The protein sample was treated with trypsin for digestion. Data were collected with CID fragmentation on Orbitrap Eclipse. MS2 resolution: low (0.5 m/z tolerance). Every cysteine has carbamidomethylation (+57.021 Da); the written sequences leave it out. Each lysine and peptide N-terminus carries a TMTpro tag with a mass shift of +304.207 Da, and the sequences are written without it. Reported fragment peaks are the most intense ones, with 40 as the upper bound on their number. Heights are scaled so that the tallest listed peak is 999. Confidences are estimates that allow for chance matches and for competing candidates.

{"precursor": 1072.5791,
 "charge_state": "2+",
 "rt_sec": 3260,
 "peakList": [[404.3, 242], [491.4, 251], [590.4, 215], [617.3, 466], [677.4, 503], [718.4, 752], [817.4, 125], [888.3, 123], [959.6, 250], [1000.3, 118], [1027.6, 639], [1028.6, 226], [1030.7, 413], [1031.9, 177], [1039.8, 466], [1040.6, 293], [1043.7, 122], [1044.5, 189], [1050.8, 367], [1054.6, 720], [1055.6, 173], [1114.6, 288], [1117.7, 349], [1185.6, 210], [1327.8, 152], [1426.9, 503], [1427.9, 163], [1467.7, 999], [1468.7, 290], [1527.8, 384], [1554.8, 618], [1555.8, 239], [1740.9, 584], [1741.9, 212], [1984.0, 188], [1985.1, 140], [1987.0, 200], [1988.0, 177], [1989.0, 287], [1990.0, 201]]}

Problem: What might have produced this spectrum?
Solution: VSVSPGQASPLVTPEESR
Estimated confidence: secure

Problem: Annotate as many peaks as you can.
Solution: {"404.3": "b1", "491.4": "b2", "590.4": "b3", "617.3": "y5", "677.4": "b4", "718.4": "y6", "817.4": "y7", "959.6": "b7", "1027.6": "y9", "1028.6": "y9 iso1", "1030.7": "b8", "1031.9": "b8 iso1", "1114.6": "y10", "1117.7": "b9", "1185.6": "y11", "1327.8": "b11", "1426.9": "b12", "1427.9": "b12 iso1", "1467.7": "y14", "1468.7": "y14 iso1", "1527.8": "b13", "1554.8": "y15", "1555.8": "y15 iso1", "1740.9": "y17", "1741.9": "y17 iso1"}

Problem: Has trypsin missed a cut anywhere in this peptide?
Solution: Missed sites: 0.

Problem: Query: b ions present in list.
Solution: b1, b2, b3, b4, b7, b8, b9, b11, b12 and b13.

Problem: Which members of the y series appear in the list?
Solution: y5, y6, y7, y9, y10, y11, y14, y15 and y17.